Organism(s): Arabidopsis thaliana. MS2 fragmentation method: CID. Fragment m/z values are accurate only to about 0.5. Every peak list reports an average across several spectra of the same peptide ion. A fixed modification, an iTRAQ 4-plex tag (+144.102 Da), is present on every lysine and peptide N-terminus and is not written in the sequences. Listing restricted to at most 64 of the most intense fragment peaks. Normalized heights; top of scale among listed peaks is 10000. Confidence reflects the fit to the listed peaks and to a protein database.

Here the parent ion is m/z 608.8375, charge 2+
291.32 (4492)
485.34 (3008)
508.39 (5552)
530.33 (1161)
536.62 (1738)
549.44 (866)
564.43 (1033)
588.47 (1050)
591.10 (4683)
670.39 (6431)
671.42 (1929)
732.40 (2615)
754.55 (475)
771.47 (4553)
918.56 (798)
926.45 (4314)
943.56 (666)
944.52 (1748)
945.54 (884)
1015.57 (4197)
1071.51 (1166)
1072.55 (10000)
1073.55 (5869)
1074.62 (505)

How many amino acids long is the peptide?
The peptide is 9 residues long.

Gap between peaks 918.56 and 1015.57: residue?
The residue matching the gap of 97.01 is proline (P), residue mass 97.05.

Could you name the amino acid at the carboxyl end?
Lysine, i.e. K.

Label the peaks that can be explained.
291.32 (y(1)) | 485.34 (y(3)) | 508.39 (y(8)^2) | 530.33 (b(4)-NH3) | 670.39 (y(5)) | 671.42 (y(5) isotope) | 732.40 (b(6)) | 754.55 (y(6)-NH3) | 771.47 (y(6)) | 918.56 (y(7)) | 926.45 (b(8)) | 1015.57 (y(8))

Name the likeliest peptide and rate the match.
{"GPFTGQGHK": "99%"}